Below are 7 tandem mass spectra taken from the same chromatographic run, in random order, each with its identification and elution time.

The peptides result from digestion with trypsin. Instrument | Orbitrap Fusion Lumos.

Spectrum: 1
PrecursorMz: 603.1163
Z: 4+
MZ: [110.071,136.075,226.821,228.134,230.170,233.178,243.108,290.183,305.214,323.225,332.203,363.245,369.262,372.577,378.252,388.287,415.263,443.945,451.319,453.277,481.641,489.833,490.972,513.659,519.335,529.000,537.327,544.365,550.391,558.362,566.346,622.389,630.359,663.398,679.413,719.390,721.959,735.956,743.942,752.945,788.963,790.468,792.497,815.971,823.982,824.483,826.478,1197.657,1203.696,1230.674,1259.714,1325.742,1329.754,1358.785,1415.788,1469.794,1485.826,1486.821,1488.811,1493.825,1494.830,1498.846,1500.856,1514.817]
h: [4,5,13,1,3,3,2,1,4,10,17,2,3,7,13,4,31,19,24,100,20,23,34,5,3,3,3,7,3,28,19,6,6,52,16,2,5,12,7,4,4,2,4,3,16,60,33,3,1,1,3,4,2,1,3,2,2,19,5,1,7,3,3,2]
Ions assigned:
- 451.319: y1 +K[TMTpro]
- 566.346: y2 +D
- 663.398: y3 +P
- 332.203: y3^2
- 369.262: b1^2 +[TMTpro]-K[TMTpro]
- 489.833: b3^2 +LQ
- 558.362: b4^2 +H
- 372.577: b4^3
- 622.389: b5^2 +Q
- 415.263: b5^3
- 679.413: b6^2 +N
- 453.277: b6^3
- 735.956: b7^2 +L
- 490.972: b7^3
- 792.497: b8^2 +L
- 228.134: internal-NL
- 243.108: internal-QN
- 110.071: imm(H)
- 136.075: imm(Y)
- 305.214: cleaved tag
Interpretation: [TMTpro]-K[TMTpro]LQHQNLLYPDK[TMTpro]
Match probability: 99%
RT: 56.4 min

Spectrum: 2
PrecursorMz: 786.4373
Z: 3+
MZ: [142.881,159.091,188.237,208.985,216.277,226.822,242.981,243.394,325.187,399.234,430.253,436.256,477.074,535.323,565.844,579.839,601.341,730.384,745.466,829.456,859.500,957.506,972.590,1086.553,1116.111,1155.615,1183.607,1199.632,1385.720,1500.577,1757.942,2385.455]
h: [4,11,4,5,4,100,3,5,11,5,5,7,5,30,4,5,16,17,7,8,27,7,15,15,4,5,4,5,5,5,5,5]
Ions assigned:
- 601.341: y5
- 730.384: y6 +E
- 829.456: y7 +V
- 957.506: y8 +Q
- 1086.553: y9 +E
- 1199.632: y10 +L
- 1385.720: y11 +W
- 436.256: b1 +[TMTpro]-M
- 535.323: b2 +V
- 745.466: b4 +PL
- 859.500: b5 +N
- 972.590: b6 +I
- 399.234: y3-NH3
- 325.187: internal-PLN
- 159.091: imm(W)
Interpretation: [TMTpro]-MVPLNIWLEQVEGQQLR
Match probability: 99%
RT: 92.6 min

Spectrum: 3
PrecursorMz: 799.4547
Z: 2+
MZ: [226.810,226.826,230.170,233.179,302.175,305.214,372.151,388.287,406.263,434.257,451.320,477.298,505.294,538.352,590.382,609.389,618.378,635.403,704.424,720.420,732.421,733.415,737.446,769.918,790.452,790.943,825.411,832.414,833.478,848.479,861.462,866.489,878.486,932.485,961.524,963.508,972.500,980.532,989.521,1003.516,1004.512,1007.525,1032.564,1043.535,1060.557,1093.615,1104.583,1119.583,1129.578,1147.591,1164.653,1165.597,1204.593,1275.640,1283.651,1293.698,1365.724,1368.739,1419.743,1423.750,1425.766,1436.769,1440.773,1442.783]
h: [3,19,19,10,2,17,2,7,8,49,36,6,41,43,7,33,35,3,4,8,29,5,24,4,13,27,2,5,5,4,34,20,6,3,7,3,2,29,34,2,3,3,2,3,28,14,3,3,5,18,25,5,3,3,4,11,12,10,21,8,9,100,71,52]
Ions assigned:
- 451.320: y1 +K[TMTpro]
- 538.352: y2 +S
- 609.389: y3 +A
- 737.446: y4 +Q
- 866.489: y5 +E
- 980.532: y6 +N
- 1093.615: y7 +L
- 1164.653: y8 +A
- 434.257: b1 +[TMTpro]-E
- 505.294: b2 +A
- 618.378: b3 +L
- 732.421: b4 +N
- 861.462: b5 +E
- 989.521: b6 +Q
- 1060.557: b7 +A
- 1147.591: b8 +S
- 720.420: y4-NH3
- 848.479: y5-H2O
- 963.508: y6-NH3
- 972.500: b6-NH3
- 1043.535: b7-NH3
- 1129.578: b8-H2O
- 406.263: a1
- 477.298: a2
- 590.382: a3
- 704.424: a4
- 961.524: a6
- 1032.564: a7
- 790.452: precursor-H2O^2
- 790.943: precursor-NH3^2
- 372.151: internal-NEQ
- 305.214: cleaved tag
Interpretation: [TMTpro]-EALNEQASK[TMTpro]
Match probability: 99%
RT: 42.8 min

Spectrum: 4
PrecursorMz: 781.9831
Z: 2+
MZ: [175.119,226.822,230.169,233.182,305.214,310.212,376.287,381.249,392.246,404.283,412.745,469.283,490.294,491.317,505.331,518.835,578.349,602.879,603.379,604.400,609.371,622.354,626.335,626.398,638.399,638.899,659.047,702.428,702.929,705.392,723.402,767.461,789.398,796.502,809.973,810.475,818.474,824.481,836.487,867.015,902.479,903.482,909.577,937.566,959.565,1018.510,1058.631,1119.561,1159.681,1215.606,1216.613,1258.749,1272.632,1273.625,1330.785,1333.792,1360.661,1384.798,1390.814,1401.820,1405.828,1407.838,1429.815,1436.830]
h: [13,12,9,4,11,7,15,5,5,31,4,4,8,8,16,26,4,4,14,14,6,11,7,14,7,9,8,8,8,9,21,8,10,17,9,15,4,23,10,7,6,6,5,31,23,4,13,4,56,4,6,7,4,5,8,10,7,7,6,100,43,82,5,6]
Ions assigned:
- 175.119: y1 +R
- 626.398: y6
- 796.502: y8 +GL
- 959.565: y9 +Y
- 1058.631: y10 +V
- 1159.681: y11 +T
- 404.283: b1 +[TMTpro]-V
- 505.331: b2 +T
- 604.400: b3 +V
- 767.461: b4 +Y
- 824.481: b5 +G
- 937.566: b6 +L
- 609.371: y6-NH3
- 376.287: a1
- 909.577: a6
- 310.212: internal-PIV
- 381.249: internal-GLPI
- 305.214: cleaved tag
Interpretation: [TMTpro]-VTVYGLPIVAAR
Match probability: 99%
Likely co-fragmented peptide: [TMTpro]-SVMTLFSGPTDIYSHQVR/3 at m/z 781.41, with b2 491.317, b3 622.354, y5 626.335, b4 723.402, y6 789.398, b5 836.487, y7 902.479, y10 1215.606, y11 1272.632
RT: 82.1 min

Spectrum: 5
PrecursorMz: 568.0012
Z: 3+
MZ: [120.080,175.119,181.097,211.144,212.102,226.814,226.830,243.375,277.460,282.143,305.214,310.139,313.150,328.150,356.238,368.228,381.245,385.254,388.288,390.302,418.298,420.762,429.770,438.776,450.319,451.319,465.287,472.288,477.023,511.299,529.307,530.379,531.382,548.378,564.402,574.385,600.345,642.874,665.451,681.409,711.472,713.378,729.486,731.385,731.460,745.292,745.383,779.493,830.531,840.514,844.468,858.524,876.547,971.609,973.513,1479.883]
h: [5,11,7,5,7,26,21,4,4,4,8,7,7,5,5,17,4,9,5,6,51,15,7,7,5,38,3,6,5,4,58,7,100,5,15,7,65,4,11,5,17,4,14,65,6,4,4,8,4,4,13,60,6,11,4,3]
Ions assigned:
- 175.119: y1 +R
- 385.254: y3 +PI
- 472.288: y4 +S
- 529.307: y5 +G
- 600.345: y6 +A
- 731.385: y7 +M
- 844.468: y8 +I
- 973.513: y9 +E
- 418.298: b1 +[TMTpro]-L
- 531.382: b2 +L
- 729.486: b4 +PT
- 858.524: b5 +E
- 971.609: b6 +I
- 368.228: y3-NH3
- 511.299: y5-H2O
- 713.378: y7-H2O
- 711.472: b4-H2O
- 840.514: b5-H2O
- 390.302: a1
- 830.531: a5
- 211.144: internal-LP
- 310.139: internal-PTE-H2O
- 313.150: internal-AGSP
- 328.150: internal-PTE
- 305.214: cleaved tag
Interpretation: [TMTpro]-LLPTEIMAGSPIR
Match probability: 99%
RT: 85.5 min

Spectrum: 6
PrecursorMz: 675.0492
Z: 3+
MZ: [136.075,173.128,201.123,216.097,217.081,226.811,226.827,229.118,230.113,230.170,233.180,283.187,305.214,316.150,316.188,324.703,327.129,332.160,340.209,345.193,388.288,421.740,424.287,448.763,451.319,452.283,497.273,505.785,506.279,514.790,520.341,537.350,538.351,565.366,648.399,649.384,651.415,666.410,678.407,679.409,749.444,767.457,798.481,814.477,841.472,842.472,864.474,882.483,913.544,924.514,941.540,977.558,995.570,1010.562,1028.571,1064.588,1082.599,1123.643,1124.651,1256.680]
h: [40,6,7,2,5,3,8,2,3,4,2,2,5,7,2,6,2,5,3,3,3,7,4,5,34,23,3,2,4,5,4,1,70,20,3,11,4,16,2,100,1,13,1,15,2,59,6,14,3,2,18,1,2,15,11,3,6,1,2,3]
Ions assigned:
- 451.319: y1 +K[TMTpro]
- 538.351: y2 +S
- 666.410: y3 +Q
- 767.457: y4 +T
- 882.483: y5 +D
- 995.570: y6 +L
- 1082.599: y7 +S
- 452.283: b1 +[TMTpro]-F
- 565.366: b2 +L
- 679.409: b3 +N
- 842.472: b4 +Y
- 941.540: b5 +V
- 1028.571: b6 +S
- 1256.680: b8 +LD
- 520.341: y2-H2O
- 648.399: y3-H2O
- 649.384: y3-NH3
- 324.703: y3-H2O^2
- 749.444: y4-H2O
- 864.474: y5-H2O
- 977.558: y6-H2O
- 1064.588: y7-H2O
- 924.514: b5-NH3
- 1010.562: b6-H2O
- 1123.643: b7-H2O
- 424.287: a1
- 651.415: a3
- 814.477: a4
- 913.544: a5
- 173.128: internal-SL-CO
- 201.123: internal-SL
- 216.097: internal-QS
- 217.081: internal-DT
- 229.118: internal-LD
- 230.113: internal-TQ
- 316.150: internal-SLD
- 136.075: imm(Y)
- 305.214: cleaved tag
Interpretation: [TMTpro]-FLNYVSLDTQSK[TMTpro]
Match probability: 99%
RT: 82.8 min

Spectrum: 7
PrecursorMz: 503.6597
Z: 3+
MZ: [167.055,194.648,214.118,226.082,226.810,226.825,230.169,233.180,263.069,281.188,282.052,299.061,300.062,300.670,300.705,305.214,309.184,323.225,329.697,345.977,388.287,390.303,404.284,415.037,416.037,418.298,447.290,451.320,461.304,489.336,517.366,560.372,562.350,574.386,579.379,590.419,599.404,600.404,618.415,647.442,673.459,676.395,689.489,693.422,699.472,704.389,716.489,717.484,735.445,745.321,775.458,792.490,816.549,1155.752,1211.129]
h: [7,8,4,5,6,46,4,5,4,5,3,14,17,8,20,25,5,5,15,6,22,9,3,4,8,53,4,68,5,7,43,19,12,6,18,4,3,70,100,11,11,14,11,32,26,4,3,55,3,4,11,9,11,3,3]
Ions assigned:
- 451.320: y1 +K[TMTpro]
- 579.379: y2 +Q
- 693.422: y3 +N
- 792.490: y4 +V
- 418.298: b1 +[TMTpro]-L
- 517.366: b2 +V
- 618.415: b3 +T
- 717.484: b4 +V
- 816.549: b5 +V
- 562.350: y2-NH3
- 676.395: y3-NH3
- 775.458: y4-NH3
- 600.404: b3-H2O
- 699.472: b4-H2O
- 390.303: a1
- 590.419: a3
- 689.489: a4
- 214.118: internal-VN
- 305.214: cleaved tag
Interpretation: [TMTpro]-LVTVVNQK[TMTpro]
Match probability: 99%
RT: 63.7 min